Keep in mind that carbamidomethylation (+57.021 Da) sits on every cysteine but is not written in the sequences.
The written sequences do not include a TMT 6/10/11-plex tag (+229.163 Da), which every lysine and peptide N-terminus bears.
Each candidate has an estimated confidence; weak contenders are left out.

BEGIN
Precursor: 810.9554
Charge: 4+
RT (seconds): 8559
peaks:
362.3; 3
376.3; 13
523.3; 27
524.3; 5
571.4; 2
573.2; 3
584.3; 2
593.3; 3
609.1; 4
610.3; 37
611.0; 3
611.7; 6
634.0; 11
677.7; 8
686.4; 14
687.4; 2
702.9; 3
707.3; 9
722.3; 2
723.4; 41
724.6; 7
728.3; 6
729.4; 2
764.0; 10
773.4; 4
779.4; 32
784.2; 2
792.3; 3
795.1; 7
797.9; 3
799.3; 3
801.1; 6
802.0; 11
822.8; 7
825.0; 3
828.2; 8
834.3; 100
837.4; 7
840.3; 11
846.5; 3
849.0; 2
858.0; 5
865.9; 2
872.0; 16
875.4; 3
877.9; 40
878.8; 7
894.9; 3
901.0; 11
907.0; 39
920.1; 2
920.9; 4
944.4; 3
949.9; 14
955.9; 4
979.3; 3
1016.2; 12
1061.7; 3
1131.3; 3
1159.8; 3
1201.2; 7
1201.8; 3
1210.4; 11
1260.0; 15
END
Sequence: GASQIPSIDSVELFKDDGTVISFK
Probability correct: 99%
PTMs: only the fixed ones
Molecular formula: C138[13C]12H241N30[15N]3O45
Theoretical neutral mass: 3239.7898 Da
Precursor error: +0.8 ppm
Intensity explained: 31%
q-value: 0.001
Taxon: Paratrimastix pyriformis
Order taken from the database: G1-I5, P6-E12, D16-T19
What each peak is: 376.3 [y1]; 523.3 [y2]; 610.3 [y3]; 723.4 [y4]; 686.4 [b5]; 707.3 [b12++]; 764.0 [b13++]; 837.4 [b14++]; 1016.2 [b15++]; 1210.4 [b19++]; 1260.0 [b20++]; 524.3 [y2 isotope]; 687.4 [b5 isotope]

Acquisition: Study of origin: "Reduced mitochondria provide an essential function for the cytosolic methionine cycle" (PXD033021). Derived from Paratrimastix pyriformis. Digestion of the proteins employed trypsin. The peptide ions were fragmented by CID; the mass spectrometer was Orbitrap Fusion. Low-resolution MS/MS; allow 0.5 m/z on fragment masses.